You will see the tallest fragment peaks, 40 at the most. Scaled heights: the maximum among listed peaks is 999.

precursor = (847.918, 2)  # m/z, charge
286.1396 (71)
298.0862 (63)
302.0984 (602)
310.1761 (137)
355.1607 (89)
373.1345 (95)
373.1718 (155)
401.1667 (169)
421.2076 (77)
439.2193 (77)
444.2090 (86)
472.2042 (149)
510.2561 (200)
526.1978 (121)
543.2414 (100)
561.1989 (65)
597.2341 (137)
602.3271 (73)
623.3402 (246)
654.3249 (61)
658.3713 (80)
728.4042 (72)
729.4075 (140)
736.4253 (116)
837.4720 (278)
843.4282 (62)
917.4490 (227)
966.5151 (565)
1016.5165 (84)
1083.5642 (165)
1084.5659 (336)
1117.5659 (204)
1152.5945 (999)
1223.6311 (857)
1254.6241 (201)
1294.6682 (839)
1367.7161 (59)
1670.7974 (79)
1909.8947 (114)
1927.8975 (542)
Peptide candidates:
#1 ADDVAAWETILAEYK (prob. 99%)
Elemental formula: C77H115N17O26
Intensity explained: 65%
Source protein: Probable sugar-binding periplasmic protein (FUT82_15225, A0A0B7GUY2)
Residues: 41-55
Fragment matches: 1152.59 [y9+] | 1223.63 [y10+] | 1294.67 [y11+] | 302.10 [b3+] | 966.52 [y8+] | 837.47 [y7+] | 623.34 [y5+] | 510.26 [y4+] | 401.17 [b4+] | 373.17 [a4+] | 472.20 [b5+] | 310.18 [y2+] | 736.43 [y6+] | 543.24 [b6+] | 444.21 [a5+] | 421.21 [y3-H2O+] | 439.22 [y3+] | 286.14 [int. DVA]

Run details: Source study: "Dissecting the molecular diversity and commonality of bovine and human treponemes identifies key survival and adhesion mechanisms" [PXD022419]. Sample conditions: organism: Treponema phagedenis; material: cell pellet. Enzyme used for proteolysis: trypsin. Measured on Q Exactive.